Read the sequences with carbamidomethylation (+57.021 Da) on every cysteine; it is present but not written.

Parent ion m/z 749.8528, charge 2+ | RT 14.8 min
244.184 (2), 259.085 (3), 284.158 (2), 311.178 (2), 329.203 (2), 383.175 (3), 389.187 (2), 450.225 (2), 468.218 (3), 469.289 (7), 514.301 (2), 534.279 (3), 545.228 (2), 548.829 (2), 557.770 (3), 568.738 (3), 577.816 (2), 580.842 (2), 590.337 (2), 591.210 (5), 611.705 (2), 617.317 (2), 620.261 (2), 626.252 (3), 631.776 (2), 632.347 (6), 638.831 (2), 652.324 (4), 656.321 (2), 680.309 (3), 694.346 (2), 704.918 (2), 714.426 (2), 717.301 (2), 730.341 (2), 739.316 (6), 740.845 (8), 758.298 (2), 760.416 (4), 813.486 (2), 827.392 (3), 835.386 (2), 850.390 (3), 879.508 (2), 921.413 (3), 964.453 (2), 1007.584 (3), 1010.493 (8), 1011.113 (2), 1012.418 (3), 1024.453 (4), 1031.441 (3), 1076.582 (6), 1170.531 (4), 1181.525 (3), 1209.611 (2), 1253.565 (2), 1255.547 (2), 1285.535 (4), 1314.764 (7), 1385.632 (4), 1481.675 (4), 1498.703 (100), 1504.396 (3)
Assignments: y5 469.289, y6 +Y 632.347, y7 +Q 760.416, y9 +SY 1010.493, y10 +C 1170.531, y12 +TN 1385.632, b6 739.316, b11 1255.547, b3-18 311.178, b8-18 1012.418, p-18^2+ 740.845, p 1498.703
Candidates, best first:
#1 LTNCSYQYPGAPK | good
Mods: only the fixed ones
Formula: C66H99N17O21S
Calculated mass: 1497.6922 Da
Precursor error: -0.8 ppm

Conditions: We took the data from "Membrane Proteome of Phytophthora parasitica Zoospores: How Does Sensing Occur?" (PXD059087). In terms of species, the sample is from Phytophthora nicotianae. Conditions of this sample: material: zoospore flagella membrane fraction; time: zoospore stage; medium: V8 liquid medium, then 2% water agar for 7 days, zoospores released in water; extract: membrane-enriched (Mem-PER), SDS-PAGE gel band in-gel tryptic digest. For digestion, trypsin was used. Mass spectrometer: timsTOF Pro.